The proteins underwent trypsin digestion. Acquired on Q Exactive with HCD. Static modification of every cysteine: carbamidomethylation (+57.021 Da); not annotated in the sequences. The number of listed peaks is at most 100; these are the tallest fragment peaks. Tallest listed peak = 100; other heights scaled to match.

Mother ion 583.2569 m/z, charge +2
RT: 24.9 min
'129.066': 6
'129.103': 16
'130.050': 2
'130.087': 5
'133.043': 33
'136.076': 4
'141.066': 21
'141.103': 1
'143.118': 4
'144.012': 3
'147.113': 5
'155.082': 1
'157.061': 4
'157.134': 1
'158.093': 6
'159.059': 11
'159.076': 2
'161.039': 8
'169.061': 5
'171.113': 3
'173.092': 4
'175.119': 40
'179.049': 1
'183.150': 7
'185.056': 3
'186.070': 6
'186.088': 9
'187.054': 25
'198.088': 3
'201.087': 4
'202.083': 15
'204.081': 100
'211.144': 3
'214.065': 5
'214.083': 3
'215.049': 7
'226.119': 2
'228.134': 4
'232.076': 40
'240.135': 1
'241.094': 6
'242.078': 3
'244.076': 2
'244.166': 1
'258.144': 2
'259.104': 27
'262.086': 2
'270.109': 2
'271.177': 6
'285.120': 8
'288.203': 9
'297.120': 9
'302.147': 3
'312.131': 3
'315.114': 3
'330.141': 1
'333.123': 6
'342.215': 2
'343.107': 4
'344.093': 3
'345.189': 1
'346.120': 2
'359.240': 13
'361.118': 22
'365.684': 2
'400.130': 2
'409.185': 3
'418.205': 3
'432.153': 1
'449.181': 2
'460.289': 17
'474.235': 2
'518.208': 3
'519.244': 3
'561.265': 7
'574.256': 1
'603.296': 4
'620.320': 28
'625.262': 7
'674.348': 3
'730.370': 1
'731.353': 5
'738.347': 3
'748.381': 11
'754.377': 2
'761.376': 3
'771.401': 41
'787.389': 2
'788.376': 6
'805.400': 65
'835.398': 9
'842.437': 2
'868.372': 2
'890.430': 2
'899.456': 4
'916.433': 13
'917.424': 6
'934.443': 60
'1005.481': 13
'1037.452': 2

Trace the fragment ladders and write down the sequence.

The precursor ion (m/z 583.2569, charge 2+) has a neutral mass of 1164.499 Da.

y ions: C-terminus first, starting mass water plus a proton (19.018):
y1 175.119: +156.101 = R
y2 288.203: +113.084 = L/I
y3 359.240: +71.037 = A
y4 460.289: +101.049 = T
y5 620.320: +160.031 = C(+57.02)
y6 748.381: +128.061 = Q
y7 805.400: +57.019 = G
y8 934.443: +129.043 = E
y9 1005.481: +71.038 = A
From the last y ion to the intact peptide (MH+): 160.03 = C(+57.02)

b ions: N-terminus first, starting mass one proton (1.007):
b2 232.076: +231.069 = possibly A + C(+57.02)
b3 361.118: +129.042 = E

The peptide in the match is CAEGQCTALR, at 1164.502 Da by calculation. Note that the steps do not separate L from I.

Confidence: 0.99
Annotation:
- 133.043: a1
- 155.082: int. TA-H2O
- 158.093: y1-NH3
- 173.092: int. TA
- 175.119: y1
- 186.088: int. GQ
- 201.087: int. AE
- 204.081: a2
- 214.065: b2-H2O
- 232.076: b2
- 244.076: int. CT-H2O
- 262.086: int. CT
- 271.177: y2-NH3
- 288.203: y2
- 302.147: y5-NH3^2
- 333.123: a3
- 342.215: y3-NH3
- 343.107: b3-H2O
- 346.120: int. GQC
- 359.240: y3
- 361.118: b3
- 365.684: y6-H2O^2
- 400.130: b4-H2O
- 460.289: y4
- 574.256: precursor-H2O^2
- 603.296: y5-NH3
- 620.320: y5
- 730.370: y6-H2O
- 731.353: y6-NH3
- 748.381: y6
- 787.389: y7-H2O
- 788.376: y7-NH3
- 805.400: y7
- 916.433: y8-H2O
- 917.424: y8-NH3
- 934.443: y8
- 1005.481: y9
Further peaks fit a co-eluting peptide: SNGAPLSESM(+15.99)R (2+), giving b2 202.083, b3 259.104, b4 330.141, y3 409.185, y5 625.262, y6 738.347, y7 835.398